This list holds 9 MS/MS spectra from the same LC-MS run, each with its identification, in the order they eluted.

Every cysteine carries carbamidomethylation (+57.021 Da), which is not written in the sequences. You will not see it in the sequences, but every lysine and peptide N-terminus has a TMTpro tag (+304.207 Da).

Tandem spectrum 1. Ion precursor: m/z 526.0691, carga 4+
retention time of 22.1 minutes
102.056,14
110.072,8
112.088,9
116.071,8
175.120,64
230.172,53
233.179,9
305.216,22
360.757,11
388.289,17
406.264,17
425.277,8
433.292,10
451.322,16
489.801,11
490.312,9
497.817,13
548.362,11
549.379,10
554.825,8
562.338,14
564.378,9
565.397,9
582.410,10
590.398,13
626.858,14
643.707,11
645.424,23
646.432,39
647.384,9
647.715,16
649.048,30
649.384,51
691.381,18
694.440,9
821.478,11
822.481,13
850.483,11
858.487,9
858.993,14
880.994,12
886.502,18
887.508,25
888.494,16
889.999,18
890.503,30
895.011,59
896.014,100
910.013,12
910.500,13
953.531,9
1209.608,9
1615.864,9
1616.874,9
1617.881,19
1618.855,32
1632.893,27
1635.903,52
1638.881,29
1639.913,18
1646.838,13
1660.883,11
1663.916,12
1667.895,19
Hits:
  KQEEEEIKR, probability 90%
Protein: IQ motif and SEC7 domain-containing protein 2 (Iqsec2, Q5DU25)
Annotation:
102.056,14 <Imm-E>
110.072,8 <none>
112.088,9 <Imm-R-NH3>
116.071,8 <none>
175.120,64 <y1>
230.172,53 <none>
233.179,9 <none>
305.216,22 <whole tag>
360.757,11 <y3++>
388.289,17 <none>
406.264,17 <none>
425.277,8 <y4++>
433.292,10 <b2++>
451.322,16 <none>
489.801,11 <y5++>
490.312,9 <none>
497.817,13 <b3++>
548.362,11 <none>
549.379,10 <none>
554.825,8 <none>
562.338,14 <b4++>
564.378,9 <none>
565.397,9 <none>
582.410,10 <none>
590.398,13 <y2-NH3>
626.858,14 <b5++>
643.707,11 <none>
645.424,23 <none>
646.432,39 <none>
647.384,9 <none>
647.715,16 <none>
649.048,30 <none>
649.384,51 <none>
691.381,18 <b6++>
694.440,9 <none>
821.478,11 <none>
822.481,13 <none>
850.483,11 <none>
858.487,9 <none>
858.993,14 <none>
880.994,12 <none>
886.502,18 <none>
887.508,25 <none>
888.494,16 <none>
889.999,18 <none>
890.503,30 <none>
895.011,59 <none>
896.014,100 <none>
910.013,12 <none>
910.500,13 <none>
953.531,9 <none>
1209.608,9 <none>
1615.864,9 <none>
1616.874,9 <none>
1617.881,19 <none>
1618.855,32 <none>
1632.893,27 <none>
1635.903,52 <none>
1638.881,29 <none>
1639.913,18 <none>
1646.838,13 <none>
1660.883,11 <none>
1663.916,12 <none>
1667.895,19 <none>

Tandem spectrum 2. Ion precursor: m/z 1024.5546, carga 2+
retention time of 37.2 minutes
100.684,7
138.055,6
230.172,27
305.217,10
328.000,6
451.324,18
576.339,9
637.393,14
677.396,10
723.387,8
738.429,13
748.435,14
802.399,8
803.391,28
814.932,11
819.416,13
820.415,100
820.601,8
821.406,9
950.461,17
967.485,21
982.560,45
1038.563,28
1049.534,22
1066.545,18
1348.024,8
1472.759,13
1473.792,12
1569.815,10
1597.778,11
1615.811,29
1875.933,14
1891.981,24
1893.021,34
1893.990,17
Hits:
  DREDFVPFTGEK, probability 99%
Protein: Tropomodulin-2 (Tmod2, Q9JKK7)
Annotation:
100.684,7 <none>
138.055,6 <none>
230.172,27 <none>
305.217,10 <whole tag>
328.000,6 <none>
451.324,18 <y1>
576.339,9 <b2>
637.393,14 <y3>
677.396,10 <a3>
723.387,8 <none>
738.429,13 <y4>
748.435,14 <none>
802.399,8 <b4-H2O>
803.391,28 <b4-NH3>
814.932,11 <y11++>
819.416,13 <none>
820.415,100 <b4>
820.601,8 <none>
821.406,9 <none>
950.461,17 <b5-NH3>
967.485,21 <b5>
982.560,45 <y6>
1038.563,28 <none>
1049.534,22 <b6-NH3>
1066.545,18 <b6>
1348.024,8 <none>
1472.759,13 <y10>
1473.792,12 <none>
1569.815,10 <none>
1597.778,11 <b11>
1615.811,29 <none>
1875.933,14 <none>
1891.981,24 <none>
1893.021,34 <none>
1893.990,17 <none>

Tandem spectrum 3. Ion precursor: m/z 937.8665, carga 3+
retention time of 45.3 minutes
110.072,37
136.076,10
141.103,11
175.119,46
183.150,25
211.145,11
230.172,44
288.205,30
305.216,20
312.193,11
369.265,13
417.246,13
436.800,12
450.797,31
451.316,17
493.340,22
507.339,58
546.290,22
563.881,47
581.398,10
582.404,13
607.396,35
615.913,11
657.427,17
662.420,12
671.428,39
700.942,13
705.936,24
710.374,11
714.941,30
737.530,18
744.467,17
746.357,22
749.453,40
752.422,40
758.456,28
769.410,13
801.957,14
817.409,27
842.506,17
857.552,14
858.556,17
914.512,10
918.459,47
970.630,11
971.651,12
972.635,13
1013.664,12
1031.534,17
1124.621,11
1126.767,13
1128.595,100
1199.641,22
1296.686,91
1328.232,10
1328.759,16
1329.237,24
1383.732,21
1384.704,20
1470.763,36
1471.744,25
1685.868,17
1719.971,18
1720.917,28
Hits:
  KYLLSQSSPAPLTAAEEELR, probability 99%
Protein: Twinfilin-1 (Twf1, Q91YR1)
Annotation:
110.072,37 <none>
136.076,10 <Imm-Y>
141.103,11 <none>
175.119,46 <y1>
183.150,25 <int. PL-CO>
211.145,11 <int. PL>
230.172,44 <none>
288.205,30 <y2>
305.216,20 <whole tag>
312.193,11 <int. PLT>
369.265,13 <b1++>
417.246,13 <y3>
436.800,12 <none>
450.797,31 <b2++>
451.316,17 <none>
493.340,22 <none>
507.339,58 <b3++>
546.290,22 <y4>
563.881,47 <b4++>
581.398,10 <none>
582.404,13 <none>
607.396,35 <b5++>
615.913,11 <none>
657.427,17 <none>
662.420,12 <b6-H2O++>
671.428,39 <b6++>
700.942,13 <none>
705.936,24 <b7-H2O++>
710.374,11 <none>
714.941,30 <b7++>
737.530,18 <b1>
744.467,17 <none>
746.357,22 <none>
749.453,40 <b8-H2O++>
752.422,40 <none>
758.456,28 <b8++>
769.410,13 <none>
801.957,14 <none>
817.409,27 <y7>
842.506,17 <b10++>
857.552,14 <none>
858.556,17 <none>
914.512,10 <none>
918.459,47 <y8>
970.630,11 <none>
971.651,12 <none>
972.635,13 <none>
1013.664,12 <b3>
1031.534,17 <y9>
1124.621,11 <none>
1126.767,13 <b4>
1128.595,100 <y10>
1199.641,22 <y11>
1296.686,91 <y12>
1328.232,10 <none>
1328.759,16 <none>
1329.237,24 <none>
1383.732,21 <y13>
1384.704,20 <none>
1470.763,36 <y14>
1471.744,25 <none>
1685.868,17 <y16>
1719.971,18 <none>
1720.917,28 <none>

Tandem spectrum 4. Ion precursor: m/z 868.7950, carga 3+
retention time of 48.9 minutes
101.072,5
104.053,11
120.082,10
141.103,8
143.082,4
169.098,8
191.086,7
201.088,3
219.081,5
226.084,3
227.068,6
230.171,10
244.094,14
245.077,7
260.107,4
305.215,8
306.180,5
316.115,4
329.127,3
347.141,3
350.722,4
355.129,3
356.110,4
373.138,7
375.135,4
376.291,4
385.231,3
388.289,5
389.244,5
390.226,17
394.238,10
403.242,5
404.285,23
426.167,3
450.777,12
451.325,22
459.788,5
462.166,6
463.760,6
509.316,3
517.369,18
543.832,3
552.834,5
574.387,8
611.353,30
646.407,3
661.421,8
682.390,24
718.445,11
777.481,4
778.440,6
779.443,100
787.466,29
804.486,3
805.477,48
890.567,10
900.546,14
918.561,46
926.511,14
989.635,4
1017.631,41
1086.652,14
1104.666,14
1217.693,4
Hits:
  VLGSGSLVSMQDEAFPACK, probability 99%
Protein: Microtubule-associated protein 1S (Map1s, Q8C052)
Annotation:
101.072,5 <Imm-Q>
104.053,11 <Imm-M>
120.082,10 <Imm-F>
141.103,8 <int. PA-CO>
143.082,4 <none>
169.098,8 <int. PA>
191.086,7 <int. SM-CO>
201.088,3 <int. EA>
219.081,5 <int. SM>
226.084,3 <none>
227.068,6 <int. DE-H2O>
230.171,10 <none>
244.094,14 <int. QD>
245.077,7 <int. DE>
260.107,4 <int. MQ>
305.215,8 <whole tag>
306.180,5 <y2++>
316.115,4 <int. DEA>
329.127,3 <int. PAC>
347.141,3 <int. SMQ>
350.722,4 <none>
355.129,3 <int. QDE-H2O>
356.110,4 <none>
373.138,7 <int. QDE>
375.135,4 <int. MQD>
376.291,4 <a1>
385.231,3 <none>
388.289,5 <none>
389.244,5 <none>
390.226,17 <y4++>
394.238,10 <none>
403.242,5 <none>
404.285,23 <b1>
426.167,3 <none>
450.777,12 <none>
451.325,22 <y1>
459.788,5 <none>
462.166,6 <int. SMQD>
463.760,6 <y5++>
509.316,3 <none>
517.369,18 <b2>
543.832,3 <none>
552.834,5 <none>
574.387,8 <b3>
611.353,30 <y2>
646.407,3 <none>
661.421,8 <b4>
682.390,24 <y3>
718.445,11 <b5>
777.481,4 <a6>
778.440,6 <none>
779.443,100 <y4>
787.466,29 <b6-H2O>
804.486,3 <none>
805.477,48 <b6>
890.567,10 <a7>
900.546,14 <b7-H2O>
918.561,46 <b7>
926.511,14 <y5>
989.635,4 <a8>
1017.631,41 <b8>
1086.652,14 <b9-H2O>
1104.666,14 <b9>
1217.693,4 <b10-H2O>

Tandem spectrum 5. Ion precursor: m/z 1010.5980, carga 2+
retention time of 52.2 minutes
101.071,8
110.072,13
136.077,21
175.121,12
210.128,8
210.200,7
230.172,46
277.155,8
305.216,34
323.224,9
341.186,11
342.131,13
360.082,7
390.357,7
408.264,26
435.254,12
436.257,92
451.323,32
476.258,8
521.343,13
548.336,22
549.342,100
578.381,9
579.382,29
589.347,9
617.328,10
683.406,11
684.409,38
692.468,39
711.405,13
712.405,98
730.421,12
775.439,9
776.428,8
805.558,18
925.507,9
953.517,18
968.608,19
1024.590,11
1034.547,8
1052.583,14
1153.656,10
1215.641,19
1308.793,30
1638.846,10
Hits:
  MLYPGSVYLLQK, probability 99%
Protein: Phosphatidylserine lipase ABHD16A (Abhd16a, Q9Z1Q2)
Annotation:
101.071,8 <Imm-Q>
110.072,13 <none>
136.077,21 <Imm-Y>
175.121,12 <none>
210.128,8 <none>
210.200,7 <none>
230.172,46 <none>
277.155,8 <int. LY>
305.216,34 <whole tag>
323.224,9 <none>
341.186,11 <int. PGSV>
342.131,13 <none>
360.082,7 <none>
390.357,7 <none>
408.264,26 <a1>
435.254,12 <none>
436.257,92 <b1>
451.323,32 <y1>
476.258,8 <none>
521.343,13 <a2>
548.336,22 <none>
549.342,100 <b2>
578.381,9 <none>
579.382,29 <y2>
589.347,9 <none>
617.328,10 <none>
683.406,11 <none>
684.409,38 <a3>
692.468,39 <y3>
711.405,13 <none>
712.405,98 <b3>
730.421,12 <none>
775.439,9 <none>
776.428,8 <none>
805.558,18 <y4>
925.507,9 <none>
953.517,18 <b6>
968.608,19 <y5>
1024.590,11 <a7>
1034.547,8 <none>
1052.583,14 <b7>
1153.656,10 <none>
1215.641,19 <b8>
1308.793,30 <y9>
1638.846,10 <none>

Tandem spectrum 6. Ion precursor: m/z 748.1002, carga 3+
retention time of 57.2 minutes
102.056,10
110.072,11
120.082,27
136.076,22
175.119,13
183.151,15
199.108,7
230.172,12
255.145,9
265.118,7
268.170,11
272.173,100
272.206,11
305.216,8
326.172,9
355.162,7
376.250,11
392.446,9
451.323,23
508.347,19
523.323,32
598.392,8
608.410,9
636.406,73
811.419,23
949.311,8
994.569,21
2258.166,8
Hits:
  AFLIPLDSSPGIVLQDPR, probability 90%
Protein: Zinc finger CCCH domain-containing protein 6 (Zc3h6, Q8BYK8)
Annotation:
102.056,10 <none>
110.072,11 <none>
120.082,27 <Imm-F>
136.076,22 <none>
175.119,13 <y1>
183.151,15 <none>
199.108,7 <none>
230.172,12 <none>
255.145,9 <y2-NH3>
265.118,7 <none>
268.170,11 <none>
272.173,100 <y2>
272.206,11 <none>
305.216,8 <whole tag>
326.172,9 <int. PLD>
355.162,7 <none>
376.250,11 <b1>
392.446,9 <none>
451.323,23 <none>
508.347,19 <none>
523.323,32 <b2>
598.392,8 <none>
608.410,9 <a3>
636.406,73 <b3>
811.419,23 <none>
949.311,8 <none>
994.569,21 <y9>
2258.166,8 <none>

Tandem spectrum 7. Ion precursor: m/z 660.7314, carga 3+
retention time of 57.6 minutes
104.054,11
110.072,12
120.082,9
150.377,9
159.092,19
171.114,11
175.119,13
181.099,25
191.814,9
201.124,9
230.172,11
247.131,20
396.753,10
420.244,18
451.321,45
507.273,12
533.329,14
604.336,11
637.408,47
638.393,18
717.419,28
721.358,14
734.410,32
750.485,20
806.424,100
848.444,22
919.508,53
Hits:
  DIGTDLPTLLWK, probability 99%
Protein: Threonylcarbamoyladenosine tRNA methylthiotransferase (Cdkal1, Q91WE6)
Annotation:
104.054,11 <none>
110.072,12 <none>
120.082,9 <none>
150.377,9 <none>
159.092,19 <Imm-W>
171.114,11 <int. IG>
175.119,13 <none>
181.099,25 <none>
191.814,9 <none>
201.124,9 <none>
230.172,11 <none>
247.131,20 <none>
396.753,10 <none>
420.244,18 <b1>
451.321,45 <y1>
507.273,12 <none>
533.329,14 <b2>
604.336,11 <none>
637.408,47 <y2>
638.393,18 <none>
717.419,28 <none>
721.358,14 <none>
734.410,32 <none>
750.485,20 <y3>
806.424,100 <b5>
848.444,22 <none>
919.508,53 <b6>

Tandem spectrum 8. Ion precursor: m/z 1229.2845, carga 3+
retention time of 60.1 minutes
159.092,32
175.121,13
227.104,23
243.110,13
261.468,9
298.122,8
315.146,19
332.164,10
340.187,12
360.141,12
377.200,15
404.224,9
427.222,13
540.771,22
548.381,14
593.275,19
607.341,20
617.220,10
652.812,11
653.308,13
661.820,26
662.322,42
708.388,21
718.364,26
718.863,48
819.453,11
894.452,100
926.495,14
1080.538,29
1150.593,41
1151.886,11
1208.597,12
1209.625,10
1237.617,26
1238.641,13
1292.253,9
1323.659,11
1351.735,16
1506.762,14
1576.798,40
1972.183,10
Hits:
  SSQTGEWQNIAIMTEEPELSPAYLISEAMR, probability 90%
Protein: Glucose-fructose oxidoreductase domain-containing protein 1 (Gfod1, Q3UHD2)
Annotation:
159.092,32 <Imm-W>
175.121,13 <y1>
227.104,23 <int. EP>
243.110,13 <int. QN>
261.468,9 <none>
298.122,8 <none>
315.146,19 <int. WQ>
332.164,10 <int. PAY>
340.187,12 <int. PEL>
360.141,12 <int. TEE>
377.200,15 <y3>
404.224,9 <none>
427.222,13 <int. PELS>
540.771,22 <none>
548.381,14 <none>
593.275,19 <y5>
607.341,20 <b3>
617.220,10 <none>
652.812,11 <none>
653.308,13 <none>
661.820,26 <none>
662.322,42 <none>
708.388,21 <b4>
718.364,26 <none>
718.863,48 <none>
819.453,11 <y7>
894.452,100 <b6>
926.495,14 <none>
1080.538,29 <b7>
1150.593,41 <y10>
1151.886,11 <none>
1208.597,12 <b8>
1209.625,10 <none>
1237.617,26 <y11>
1238.641,13 <none>
1292.253,9 <none>
1323.659,11 <none>
1351.735,16 <none>
1506.762,14 <b11>
1576.798,40 <y14>
1972.183,10 <none>

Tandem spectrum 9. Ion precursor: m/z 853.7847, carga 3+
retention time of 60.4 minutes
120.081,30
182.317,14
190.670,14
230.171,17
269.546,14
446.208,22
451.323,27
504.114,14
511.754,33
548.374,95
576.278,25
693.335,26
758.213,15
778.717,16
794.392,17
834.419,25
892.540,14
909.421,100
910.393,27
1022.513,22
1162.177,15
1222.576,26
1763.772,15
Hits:
  GDSETDLEALFNAVMNPK, probability 90%
Protein: Transcriptional coactivator YAP1 (Yap1, P46938)
Annotation:
120.081,30 <Imm-F>
182.317,14 <none>
190.670,14 <none>
230.171,17 <none>
269.546,14 <none>
446.208,22 <none>
451.323,27 <y1>
504.114,14 <none>
511.754,33 <none>
548.374,95 <y2>
576.278,25 <none>
693.335,26 <b4>
758.213,15 <none>
778.717,16 <none>
794.392,17 <b5>
834.419,25 <none>
892.540,14 <y5>
909.421,100 <b6>
910.393,27 <none>
1022.513,22 <b7>
1162.177,15 <none>
1222.576,26 <b9>
1763.772,15 <none>

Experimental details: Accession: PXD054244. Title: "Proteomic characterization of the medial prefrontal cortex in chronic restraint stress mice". Species of origin: Mus musculus. Chronic restraint stress was used to model depression in mice, and proteins of the medial prefrontal cortex were compared between stressed and control mice by TMT-labelled quantitative proteomics. Differential proteins were analysed for functional enrichment, pointing to synaptic function, autophagy and Wnt2b/beta-catenin signalling. Conditions of this sample: material: medial prefrontal cortex. The digesting enzyme was trypsin. Measurements were performed with Orbitrap Fusion Lumos as the instrument.